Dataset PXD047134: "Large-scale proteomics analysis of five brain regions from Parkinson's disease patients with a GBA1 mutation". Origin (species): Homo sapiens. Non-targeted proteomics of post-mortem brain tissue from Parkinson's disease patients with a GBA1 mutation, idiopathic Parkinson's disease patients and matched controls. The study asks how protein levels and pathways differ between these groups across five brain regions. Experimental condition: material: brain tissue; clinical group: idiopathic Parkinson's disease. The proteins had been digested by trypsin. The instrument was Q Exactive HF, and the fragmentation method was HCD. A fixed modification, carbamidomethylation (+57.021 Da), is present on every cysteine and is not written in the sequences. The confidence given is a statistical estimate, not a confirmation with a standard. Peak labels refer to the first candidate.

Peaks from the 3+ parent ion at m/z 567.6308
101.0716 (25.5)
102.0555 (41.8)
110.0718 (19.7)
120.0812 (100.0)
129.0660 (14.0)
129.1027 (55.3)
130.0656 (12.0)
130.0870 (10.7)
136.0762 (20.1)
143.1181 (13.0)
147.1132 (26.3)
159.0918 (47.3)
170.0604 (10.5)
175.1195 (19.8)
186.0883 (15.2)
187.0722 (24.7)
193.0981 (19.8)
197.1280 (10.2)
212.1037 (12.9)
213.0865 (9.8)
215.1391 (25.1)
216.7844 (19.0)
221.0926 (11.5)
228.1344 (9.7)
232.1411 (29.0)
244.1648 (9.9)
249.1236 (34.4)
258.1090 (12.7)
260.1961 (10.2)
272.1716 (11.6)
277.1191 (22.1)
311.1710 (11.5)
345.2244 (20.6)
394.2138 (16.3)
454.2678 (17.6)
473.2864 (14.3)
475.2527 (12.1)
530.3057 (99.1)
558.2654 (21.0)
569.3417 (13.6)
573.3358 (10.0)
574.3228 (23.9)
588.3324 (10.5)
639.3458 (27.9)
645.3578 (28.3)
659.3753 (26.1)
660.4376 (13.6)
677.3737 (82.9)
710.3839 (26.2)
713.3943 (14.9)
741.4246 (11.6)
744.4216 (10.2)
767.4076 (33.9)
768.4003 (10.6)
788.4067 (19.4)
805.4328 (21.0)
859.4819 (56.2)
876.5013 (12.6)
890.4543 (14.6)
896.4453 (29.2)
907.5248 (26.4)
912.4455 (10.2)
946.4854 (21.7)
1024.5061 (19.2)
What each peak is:
y1 175.1195
y2 232.1411
y3 345.2244
y4 473.2864
y5 530.3057
y6 677.3737
y7 805.4328
b6 639.3458
b7 710.3839
b8 767.4076
b9 896.4453
b10 1024.5061
y7-NH3 788.4067
b6-H2O^2+ 311.1710
internal EAG 258.1090
immonium Q 101.0716
immonium E 102.0555
immonium F 120.0812
What it could be:
* KPNVAEAGEQFGQLGR [very strong, 99%]
PTMs: none; Chemical formula: C73H117N23O24; Theoretical neutral mass: 1699.8642 Da; Bonds covered: 10 of 15; Protein match: 40-kDa huntingtin-associated protein (F8A1, P23610); Protein positions: 40-55; Organism: Homo sapiens